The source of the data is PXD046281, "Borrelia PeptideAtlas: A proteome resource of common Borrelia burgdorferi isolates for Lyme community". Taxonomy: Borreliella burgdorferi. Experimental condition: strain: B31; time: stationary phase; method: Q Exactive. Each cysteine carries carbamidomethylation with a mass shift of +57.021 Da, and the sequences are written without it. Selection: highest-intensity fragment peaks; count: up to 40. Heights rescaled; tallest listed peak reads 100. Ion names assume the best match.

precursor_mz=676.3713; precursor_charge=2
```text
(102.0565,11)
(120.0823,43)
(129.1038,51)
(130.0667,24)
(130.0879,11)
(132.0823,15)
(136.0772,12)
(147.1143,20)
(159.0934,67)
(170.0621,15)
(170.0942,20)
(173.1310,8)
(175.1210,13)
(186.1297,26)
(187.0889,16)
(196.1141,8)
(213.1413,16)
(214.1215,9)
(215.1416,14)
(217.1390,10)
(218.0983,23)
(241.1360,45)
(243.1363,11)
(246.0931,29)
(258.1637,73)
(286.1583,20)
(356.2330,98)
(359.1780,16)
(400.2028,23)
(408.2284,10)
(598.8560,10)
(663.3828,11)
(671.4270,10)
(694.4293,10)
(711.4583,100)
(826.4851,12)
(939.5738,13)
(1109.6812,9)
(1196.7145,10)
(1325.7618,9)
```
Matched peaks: 711.4583: b(6); 356.2330: b(3); 129.1038: y(1)-H2O; 147.1143: y(1); 939.5738: b(8); 130.0879: y(1)-NH3; 694.4293: b(6)-NH3
Proposed peptide: KNLNLKIDS[+79.9663]VK
Confidence: 99%
Molecular formula: C56H103N16O20P; Calculated monoisotopic mass: 1350.7272 Da; Precursor error: +0.6 ppm; Matched intensity: 32%; Bond coverage: 4 of 10; Precursor neutral mass: 1350.728 Da